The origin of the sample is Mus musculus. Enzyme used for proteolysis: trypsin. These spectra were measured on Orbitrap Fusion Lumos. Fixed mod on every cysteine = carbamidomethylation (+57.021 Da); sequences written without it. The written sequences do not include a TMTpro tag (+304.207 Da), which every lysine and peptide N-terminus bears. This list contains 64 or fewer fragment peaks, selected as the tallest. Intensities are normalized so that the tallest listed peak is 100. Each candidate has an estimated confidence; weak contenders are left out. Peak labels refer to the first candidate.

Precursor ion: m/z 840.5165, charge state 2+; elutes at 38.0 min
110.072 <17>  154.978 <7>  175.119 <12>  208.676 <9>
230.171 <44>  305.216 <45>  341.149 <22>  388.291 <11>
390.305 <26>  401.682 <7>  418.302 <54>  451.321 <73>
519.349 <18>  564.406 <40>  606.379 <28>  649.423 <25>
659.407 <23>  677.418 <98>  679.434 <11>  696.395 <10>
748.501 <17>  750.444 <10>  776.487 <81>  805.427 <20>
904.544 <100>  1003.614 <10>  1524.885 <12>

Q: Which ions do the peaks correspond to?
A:
m/z 451.32: y1+
m/z 564.41: y2+
m/z 679.43: y3+
m/z 904.54: y6+
m/z 1003.61: y7+
m/z 418.30: b1+
m/z 519.35: b2+
m/z 606.38: b3+
m/z 677.42: b4+
m/z 776.49: b5+
m/z 659.41: b4-H2O+
m/z 390.31: a1+
m/z 649.42: a4+
m/z 341.15: internal PGAD
m/z 305.22: whole tag

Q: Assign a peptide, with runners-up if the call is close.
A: LTSAVPGADIK
P(correct): 99%
Not ruled out: n/a

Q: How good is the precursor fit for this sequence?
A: By calculation the m/z is 840.5130, which means an error of +4.2 ppm.